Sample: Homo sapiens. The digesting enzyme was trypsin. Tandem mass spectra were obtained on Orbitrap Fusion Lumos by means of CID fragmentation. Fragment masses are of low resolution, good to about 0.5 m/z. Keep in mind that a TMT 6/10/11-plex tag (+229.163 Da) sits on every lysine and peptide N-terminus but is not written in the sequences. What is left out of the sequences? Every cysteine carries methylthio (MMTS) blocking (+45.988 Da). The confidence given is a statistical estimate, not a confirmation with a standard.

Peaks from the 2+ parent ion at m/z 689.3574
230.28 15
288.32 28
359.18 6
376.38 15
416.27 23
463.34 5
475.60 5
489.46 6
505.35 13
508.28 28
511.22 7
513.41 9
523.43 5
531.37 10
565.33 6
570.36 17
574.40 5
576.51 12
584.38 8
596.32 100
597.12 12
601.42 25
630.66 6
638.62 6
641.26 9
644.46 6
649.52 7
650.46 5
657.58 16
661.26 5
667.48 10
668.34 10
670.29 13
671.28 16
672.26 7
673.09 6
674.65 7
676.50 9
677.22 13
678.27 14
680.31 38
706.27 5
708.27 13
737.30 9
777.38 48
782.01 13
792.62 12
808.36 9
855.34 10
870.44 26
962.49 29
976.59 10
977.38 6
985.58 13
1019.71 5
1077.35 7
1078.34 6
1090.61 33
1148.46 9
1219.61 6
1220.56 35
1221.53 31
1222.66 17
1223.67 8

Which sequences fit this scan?
ADCLVPSEIR
Estimated probability: 98%
Other candidates: none close

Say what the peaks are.
- y2, 288.32
- y5, 601.42
- y8, 962.49
- y9, 1077.35
- b2, 416.27
- b3, 565.33
- b4, 678.27
- b5, 777.38
- b8, 1090.61
- y5-NH3, 584.38
- parent-H2O(2+), 680.31
- y9 iso1, 1078.34

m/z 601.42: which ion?
The signal at m/z 601.42 corresponds to y5, namely the last 5 residues (PSEIR), charge 1+.

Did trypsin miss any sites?
Zero.